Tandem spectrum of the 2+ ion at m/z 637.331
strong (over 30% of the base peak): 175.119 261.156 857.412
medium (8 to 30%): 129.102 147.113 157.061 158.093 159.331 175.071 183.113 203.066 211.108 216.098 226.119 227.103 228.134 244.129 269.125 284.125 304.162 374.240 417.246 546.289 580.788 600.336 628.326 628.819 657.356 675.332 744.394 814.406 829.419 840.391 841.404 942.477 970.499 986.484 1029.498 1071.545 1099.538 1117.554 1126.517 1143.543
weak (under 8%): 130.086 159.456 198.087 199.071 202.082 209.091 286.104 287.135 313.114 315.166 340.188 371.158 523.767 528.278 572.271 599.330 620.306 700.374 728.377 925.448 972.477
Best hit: INSQREEIER, 99%
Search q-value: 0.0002 | Protein: Serine/threonine-protein kinase tousled-like 2 (TLK2, Q86UE8) | Residues: 328-337 | Organism: Homo sapiens | Measured neutral mass: 1272.647 Da | Order not shown by the fragments: Q4-R5
Peaks accounted for:
y1-NH3 158.093
y1 175.119
internal SQ-H2O 198.087
internal NS 202.082
b2-NH3 211.108
internal SQ 216.098
b2 228.134
y2-NH3 287.135
y2 304.162
b3 315.166
y3 417.246
y8^2+ 523.767
y4-H2O 528.278
y4 546.289
y9-NH3^2+ 572.271
y9^2+ 580.788
b5 599.330
precursor-H2O^2+ 628.326
precursor-NH3^2+ 628.819
y5 675.332
a6 700.374
b6 728.377
y6-NH3 814.406
a7 829.419
b7-NH3 840.391
b7 857.412
b8 970.499
y8-NH3 1029.498
a9 1071.545
b9 1099.538
y9-NH3 1143.543
Likely co-fragmented peptide: SDTNNSGPEINK, charge 2, m/z 638.30; its peaks: y1 147.113, b2 203.066, y2 261.156, y3 374.240, y5 600.336, y6 657.356, y7 744.394, y9 972.477

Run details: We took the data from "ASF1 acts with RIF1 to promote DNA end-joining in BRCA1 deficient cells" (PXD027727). Organism(s): Homo sapiens. Experimental condition: strain: HEK293T; material: cells; genotype: overexpression of SFB-tagged ASF1A; treatment: bait: SFB-ASF1A; extract: tandem affinity purification. Proteolysis: trypsin. For these measurements the instrument was Q Exactive HF and fragmentation was done by HCD.